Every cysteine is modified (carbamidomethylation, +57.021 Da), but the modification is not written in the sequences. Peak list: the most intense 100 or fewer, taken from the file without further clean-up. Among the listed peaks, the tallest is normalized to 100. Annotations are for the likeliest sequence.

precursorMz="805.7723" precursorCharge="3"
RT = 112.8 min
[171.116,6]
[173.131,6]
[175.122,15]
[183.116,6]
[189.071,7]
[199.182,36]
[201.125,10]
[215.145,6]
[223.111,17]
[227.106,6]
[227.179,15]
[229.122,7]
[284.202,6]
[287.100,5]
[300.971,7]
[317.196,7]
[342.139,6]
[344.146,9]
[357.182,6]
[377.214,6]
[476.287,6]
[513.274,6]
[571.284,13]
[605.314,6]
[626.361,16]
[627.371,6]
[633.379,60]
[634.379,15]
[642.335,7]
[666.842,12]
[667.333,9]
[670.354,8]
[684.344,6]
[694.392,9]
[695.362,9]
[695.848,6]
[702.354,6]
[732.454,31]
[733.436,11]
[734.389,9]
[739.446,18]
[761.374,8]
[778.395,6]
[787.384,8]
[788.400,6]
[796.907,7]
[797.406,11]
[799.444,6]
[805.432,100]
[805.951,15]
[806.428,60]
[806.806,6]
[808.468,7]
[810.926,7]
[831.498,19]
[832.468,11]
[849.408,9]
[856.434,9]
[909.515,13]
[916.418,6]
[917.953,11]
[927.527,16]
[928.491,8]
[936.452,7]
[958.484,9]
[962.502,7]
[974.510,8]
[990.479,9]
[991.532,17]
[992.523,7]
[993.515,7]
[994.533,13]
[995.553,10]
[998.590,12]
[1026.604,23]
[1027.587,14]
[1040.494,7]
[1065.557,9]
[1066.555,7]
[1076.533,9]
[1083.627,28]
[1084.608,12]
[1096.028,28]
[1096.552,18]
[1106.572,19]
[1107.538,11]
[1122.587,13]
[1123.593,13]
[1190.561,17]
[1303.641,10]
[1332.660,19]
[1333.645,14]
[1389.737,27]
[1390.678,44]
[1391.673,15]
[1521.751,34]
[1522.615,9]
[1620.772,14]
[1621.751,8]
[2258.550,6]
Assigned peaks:
175.122: y1+ +R
633.379: y5+
317.196: y5++
732.454: y6+ +V
831.498: y7+ +V
991.532: y8+ +C
1106.572: y9+ +D
1332.660: y11+ +PE
666.842: y11++
513.274: b5+
626.361: b6+ +L
739.446: b7+ +I
927.527: b9+ +ST
1026.604: b10+ +V
1083.627: b11+ +G
974.510: y8-NH3+
992.523: y18-H2O++
808.468: b8-H2O+
909.515: b9-H2O+
634.379: y5+ isotope
Proposed peptide: GRAEVLISTVGPEDCVVPFLTR
Confidence: 99%
Molecular formula: C106H175N29O33S | Precursor mass error: +13.4 ppm | Intensity explained: 27% | Cleavages seen: 12 of 21 | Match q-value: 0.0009 | Stretches of unproven order: G1-V5, S8-T9, P12-E13, P18-T21

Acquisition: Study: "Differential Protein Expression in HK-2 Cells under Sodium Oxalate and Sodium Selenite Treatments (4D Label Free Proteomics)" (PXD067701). This sample is of Homo sapiens origin. Sample details: strain: HK-2; material: cells. The peptides come from proteins digested with trypsin. How were the spectra acquired? On Q Exactive, using HCD.